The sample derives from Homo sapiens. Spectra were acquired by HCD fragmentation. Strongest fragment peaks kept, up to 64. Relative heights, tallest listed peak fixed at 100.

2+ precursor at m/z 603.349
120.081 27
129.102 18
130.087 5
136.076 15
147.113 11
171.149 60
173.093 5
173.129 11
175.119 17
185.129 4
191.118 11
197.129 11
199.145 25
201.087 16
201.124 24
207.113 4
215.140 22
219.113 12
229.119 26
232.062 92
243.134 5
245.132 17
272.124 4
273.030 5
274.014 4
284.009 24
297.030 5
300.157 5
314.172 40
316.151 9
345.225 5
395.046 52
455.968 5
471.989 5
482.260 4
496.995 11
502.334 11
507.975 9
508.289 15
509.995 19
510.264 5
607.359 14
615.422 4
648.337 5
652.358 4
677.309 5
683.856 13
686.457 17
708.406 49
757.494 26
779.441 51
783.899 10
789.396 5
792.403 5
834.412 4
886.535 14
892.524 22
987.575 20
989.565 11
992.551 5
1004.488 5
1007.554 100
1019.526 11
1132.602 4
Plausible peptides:
#1 VVDLATVYGLR: 0.99
PTMs: none | Molecular formula: C55H92N14O16 | Intensity explained: 39% | Source protein: Phosphatidylinositol 4-phosphate 5-kinase-like protein 1 (PIP5KL1, Q5T9C9) | Location: 346-356 | Precursor neutral mass: 1204.683 Da
Ions assigned: 136.076 = immonium Y, 171.149 = a(2), 175.119 = y(1), 199.145 = b(2), 300.157 = internal-DLA, 314.172 = b(3), 345.225 = y(3), 508.289 = y(4), 607.359 = y(5), 708.406 = y(6), 779.441 = y(7), 892.524 = y(8), 1007.554 = y(9)